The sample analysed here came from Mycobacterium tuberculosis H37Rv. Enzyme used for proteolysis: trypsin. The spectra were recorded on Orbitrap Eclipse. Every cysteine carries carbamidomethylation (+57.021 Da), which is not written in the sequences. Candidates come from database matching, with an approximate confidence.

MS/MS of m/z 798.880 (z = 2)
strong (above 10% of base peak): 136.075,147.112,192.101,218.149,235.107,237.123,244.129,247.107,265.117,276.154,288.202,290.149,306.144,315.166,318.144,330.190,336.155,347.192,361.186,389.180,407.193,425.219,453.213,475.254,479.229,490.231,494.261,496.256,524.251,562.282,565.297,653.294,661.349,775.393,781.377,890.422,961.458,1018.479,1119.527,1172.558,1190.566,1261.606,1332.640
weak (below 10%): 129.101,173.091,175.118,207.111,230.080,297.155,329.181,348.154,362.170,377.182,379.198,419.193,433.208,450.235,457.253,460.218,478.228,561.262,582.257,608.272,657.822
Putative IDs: {"YTAAATGADNVSQEAK": 0.99}
Calculated monoisotopic mass: 1595.7427 Da
Matched intensity: 70%
Bond coverage: 14 of 15
Taxon: Mycobacterium tuberculosis
Measured neutral mass: 1595.745 Da
Residues whose order the peaks leave open: Y1-T2
Fragment assignments: 129.101 -> y1-H2O, 136.075 -> imm. Y, 147.112 -> y1, 173.091 -> int. TA, 218.149 -> y2, 237.123 -> a2, 244.129 -> int. TAA, 247.107 -> b2-H2O, 265.117 -> b2, 297.155 -> int. VSQ-H2O, 315.166 -> int. VSQ, 318.144 -> b3-H2O, 329.181 -> y3-H2O, 336.155 -> b3, 347.192 -> y3, 379.198 -> a4, 389.180 -> b4-H2O, 407.193 -> b4, 450.235 -> a5, 460.218 -> b5-H2O, 475.254 -> y4, 478.228 -> b5, 561.262 -> b6-H2O, 562.282 -> y5, 657.822 -> y14-H2O^2, 661.349 -> y6, 775.393 -> y7, 890.422 -> y8, 961.458 -> y9, 1018.479 -> y10, 1119.527 -> y11, 1172.558 -> y12-H2O, 1190.566 -> y12, 1261.606 -> y13, 1332.640 -> y14